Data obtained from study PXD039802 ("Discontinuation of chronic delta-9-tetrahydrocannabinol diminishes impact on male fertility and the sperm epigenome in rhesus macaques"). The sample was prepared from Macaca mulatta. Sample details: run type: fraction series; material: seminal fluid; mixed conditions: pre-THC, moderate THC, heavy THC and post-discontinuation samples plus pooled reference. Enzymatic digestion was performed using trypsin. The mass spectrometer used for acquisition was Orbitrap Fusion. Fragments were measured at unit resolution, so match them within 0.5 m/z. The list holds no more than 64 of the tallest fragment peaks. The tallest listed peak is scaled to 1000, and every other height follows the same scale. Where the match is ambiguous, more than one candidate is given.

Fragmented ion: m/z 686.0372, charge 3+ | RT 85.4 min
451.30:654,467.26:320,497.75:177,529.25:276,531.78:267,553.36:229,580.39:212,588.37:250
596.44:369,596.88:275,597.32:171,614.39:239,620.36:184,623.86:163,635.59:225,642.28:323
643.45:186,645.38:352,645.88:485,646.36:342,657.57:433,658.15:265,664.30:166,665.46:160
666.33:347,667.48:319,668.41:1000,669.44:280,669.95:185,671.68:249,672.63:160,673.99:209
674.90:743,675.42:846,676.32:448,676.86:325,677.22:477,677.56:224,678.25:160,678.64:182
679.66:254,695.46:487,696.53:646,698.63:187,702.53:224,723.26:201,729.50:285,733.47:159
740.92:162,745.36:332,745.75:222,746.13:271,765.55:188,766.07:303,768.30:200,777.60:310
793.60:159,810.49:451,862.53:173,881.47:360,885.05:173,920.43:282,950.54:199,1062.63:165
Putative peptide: [+304.2071]-VSELEAELAEQQHLR [0.90]
Modified residues: a TMTpro tag on the N-terminus
Formula: C82[13C]7H147N23[15N]2O30
Precursor mass error: -1.1 ppm
Intensity explained: 14%
Bond coverage: 8 of 14
Precursor neutral mass: 2055.090 Da
Order not fixed by the main ion series: V1-E3, A6-E7, E10-Q11, Q12-H13, L14-R15
Identified fragments: [(497.75, "y(8)^2+"), (531.78, "b(7)^2+"), (553.36, "y(4)"), (588.37, "b(8)^2+"), (620.36, "b(3)"), (623.86, "b(9)^2+"), (733.47, "b(4)"), (810.49, "y(6)"), (862.53, "b(5)"), (881.47, "y(7)"), (885.05, "b(13)^2+"), (1062.63, "b(7)")]